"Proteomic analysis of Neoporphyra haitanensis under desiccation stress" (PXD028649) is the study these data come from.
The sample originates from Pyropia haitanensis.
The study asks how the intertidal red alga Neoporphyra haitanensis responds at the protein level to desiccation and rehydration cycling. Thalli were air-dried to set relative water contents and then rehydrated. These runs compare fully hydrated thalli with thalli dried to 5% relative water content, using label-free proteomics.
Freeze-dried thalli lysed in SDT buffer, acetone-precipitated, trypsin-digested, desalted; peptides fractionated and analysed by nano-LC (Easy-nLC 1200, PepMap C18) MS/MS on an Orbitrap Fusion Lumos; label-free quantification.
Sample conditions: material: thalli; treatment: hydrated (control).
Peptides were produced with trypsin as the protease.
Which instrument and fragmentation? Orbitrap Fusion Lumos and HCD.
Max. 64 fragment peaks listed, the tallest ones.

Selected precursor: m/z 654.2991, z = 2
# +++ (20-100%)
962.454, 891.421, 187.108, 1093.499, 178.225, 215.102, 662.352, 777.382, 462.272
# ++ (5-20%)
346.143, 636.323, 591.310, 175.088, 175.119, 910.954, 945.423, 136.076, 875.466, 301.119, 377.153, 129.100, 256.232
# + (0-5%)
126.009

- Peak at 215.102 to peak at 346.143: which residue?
  The gap is 131.041, which matches methionine (M), residue mass 131.040.

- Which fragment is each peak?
  175.12: y1, 187.11: a2, 215.10: b2, 346.14: b3, 462.27: y4, 591.31: y5, 662.35: y6, 777.38: y7, 891.42: y8, 945.42: y9-NH3, 962.45: y9, 1093.50: y10

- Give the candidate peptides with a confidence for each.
  DVMANDAETSVR [0.99]

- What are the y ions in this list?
  y1, y4, y5, y6, y7, y8, y9 and y10.

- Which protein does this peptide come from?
  Uncharacterized protein (I4F81_012513, A0ACC3CJB6, Pyropia yezoensis), residues 131 to 142.

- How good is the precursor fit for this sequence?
  Taking 654.2984 as the calculated m/z, the error equals +1.0 ppm.